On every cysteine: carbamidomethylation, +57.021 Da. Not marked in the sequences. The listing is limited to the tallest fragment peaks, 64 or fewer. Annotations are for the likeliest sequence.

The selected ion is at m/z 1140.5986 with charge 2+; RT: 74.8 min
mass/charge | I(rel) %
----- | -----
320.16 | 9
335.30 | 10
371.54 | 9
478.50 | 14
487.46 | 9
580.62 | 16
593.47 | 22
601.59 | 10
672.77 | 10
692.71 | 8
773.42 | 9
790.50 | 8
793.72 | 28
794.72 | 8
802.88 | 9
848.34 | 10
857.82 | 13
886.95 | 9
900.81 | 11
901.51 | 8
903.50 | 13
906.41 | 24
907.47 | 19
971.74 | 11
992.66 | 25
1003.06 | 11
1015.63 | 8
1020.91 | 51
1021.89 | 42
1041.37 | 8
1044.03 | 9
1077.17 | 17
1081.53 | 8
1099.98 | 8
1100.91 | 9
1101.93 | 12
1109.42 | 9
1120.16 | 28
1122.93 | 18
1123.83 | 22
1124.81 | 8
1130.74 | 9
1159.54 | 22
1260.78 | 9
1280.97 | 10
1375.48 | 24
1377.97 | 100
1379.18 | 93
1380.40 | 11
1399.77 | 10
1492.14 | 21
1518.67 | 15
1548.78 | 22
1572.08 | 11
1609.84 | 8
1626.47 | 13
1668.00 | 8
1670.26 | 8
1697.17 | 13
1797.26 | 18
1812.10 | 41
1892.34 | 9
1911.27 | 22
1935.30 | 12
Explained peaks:
y12: 1377.97
y9: 1020.91
y9 M+1: 1021.89
y7: 793.72
y16(2+) or y8: 906.41
y5: 593.47
y14: 1548.78
y13: 1492.14
y4: 478.50
b9: 903.50
b15-17: 1572.08
y11: 1280.97
b11-17: 1130.74
b4: 371.54
b12: 1260.78
y6: 692.71
y7 M+1: 794.72
b16-18: 1670.26
Best candidate: LSVAVDM[+15.9949]GNPFLNLTVDAFLK
Confidence: near certain, 99%
Modifications: oxidation on M7
Precursor mass error: -2.0 ppm
Cleavages seen: 10 of 20
Protein: Outer envelope pore protein 16-1, chloroplastic (OEP161, Q9ZV24)
Location: 15-35
Taxon: Arabidopsis thaliana

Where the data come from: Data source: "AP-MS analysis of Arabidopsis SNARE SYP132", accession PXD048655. The analysed material came from Arabidopsis thaliana. Plasma membrane fractions; GFP-trap co-immunoprecipitation; FASP tryptic digestion; nanoLC on a 50 cm C18 PepMap column with a 135 min gradient; Orbitrap Elite positive mode, top-3 CID/HCD data-dependent MS2. Recorded for this sample: material: plasma membrane fraction, GFP-trap co-immunoprecipitate. The protease here was trypsin. MS2 spectra: CID, acquired on LTQ Orbitrap Elite. The fragment scans are low resolution (about ±0.5 m/z).